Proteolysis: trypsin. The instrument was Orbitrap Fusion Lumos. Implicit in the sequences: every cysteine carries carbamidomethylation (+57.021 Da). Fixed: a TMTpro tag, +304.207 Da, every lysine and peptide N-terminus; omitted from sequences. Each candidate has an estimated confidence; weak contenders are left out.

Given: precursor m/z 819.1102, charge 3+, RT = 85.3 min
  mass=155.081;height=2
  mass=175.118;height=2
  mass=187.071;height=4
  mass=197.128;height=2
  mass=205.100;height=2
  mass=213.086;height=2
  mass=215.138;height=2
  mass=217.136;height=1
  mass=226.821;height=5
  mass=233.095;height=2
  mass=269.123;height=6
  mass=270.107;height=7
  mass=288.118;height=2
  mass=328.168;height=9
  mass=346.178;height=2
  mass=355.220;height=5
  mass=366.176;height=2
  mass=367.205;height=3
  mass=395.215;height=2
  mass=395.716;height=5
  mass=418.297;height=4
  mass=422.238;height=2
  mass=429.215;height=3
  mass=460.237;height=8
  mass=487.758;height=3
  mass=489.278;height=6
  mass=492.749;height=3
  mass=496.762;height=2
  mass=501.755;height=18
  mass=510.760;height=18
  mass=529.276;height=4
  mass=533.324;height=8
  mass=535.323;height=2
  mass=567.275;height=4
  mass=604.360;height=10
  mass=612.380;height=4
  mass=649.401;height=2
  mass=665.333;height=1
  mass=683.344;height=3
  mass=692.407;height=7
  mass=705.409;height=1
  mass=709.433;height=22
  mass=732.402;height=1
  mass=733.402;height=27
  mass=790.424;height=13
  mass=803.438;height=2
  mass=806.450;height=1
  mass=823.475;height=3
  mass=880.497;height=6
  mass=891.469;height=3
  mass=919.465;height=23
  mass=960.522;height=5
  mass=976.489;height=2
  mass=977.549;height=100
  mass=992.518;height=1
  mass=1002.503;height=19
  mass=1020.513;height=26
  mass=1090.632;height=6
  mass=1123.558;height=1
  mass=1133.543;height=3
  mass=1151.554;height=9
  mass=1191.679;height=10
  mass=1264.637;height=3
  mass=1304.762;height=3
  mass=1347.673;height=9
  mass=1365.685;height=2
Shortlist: {"LDAEGETMLTIPGNPPNLLR": "99%"}
Modified residues: only the fixed ones | Molecular formula: C101[13C]7H180N26[15N]2O34S | Matched intensity: 81% | Cleavages seen: 16 of 19 | Measured neutral mass: 2454.309 Da
Peak annotations:
977.549 → y9
733.402 → b4
1020.513 → b7
919.465 → b6
709.433 → y6
1002.503 → b7-H2O
790.424 → b5
604.360 → b3
1191.679 → y11
1347.673 → b10-H2O
1151.554 → b8
328.168 → int TML-H2O
533.324 → b2
692.407 → y6-NH3
270.107 → int GET-H2O
880.497 → y8
489.278 → y9 2+
269.123 → int PGN
1090.632 → y10
960.522 → y9-NH3
355.220 → y6 2+
187.071 → int DA
612.380 → y5
418.297 → b1
891.469 → a6
823.475 → y7
1264.637 → b9
1133.543 → b8-H2O
1304.762 → y12
233.095 → int TM
175.118 → y1
205.100 → int TM-CO
155.081 → int PG
197.128 → int LT-H2O
215.138 → int LT
422.238 → int PPNL
288.118 → int GET
535.323 → int PPNLL
366.176 → int PGNP
1365.685 → b10
346.178 → int TML
806.450 → y7-NH3
992.518 → a7
1123.558 → a8
705.409 → a4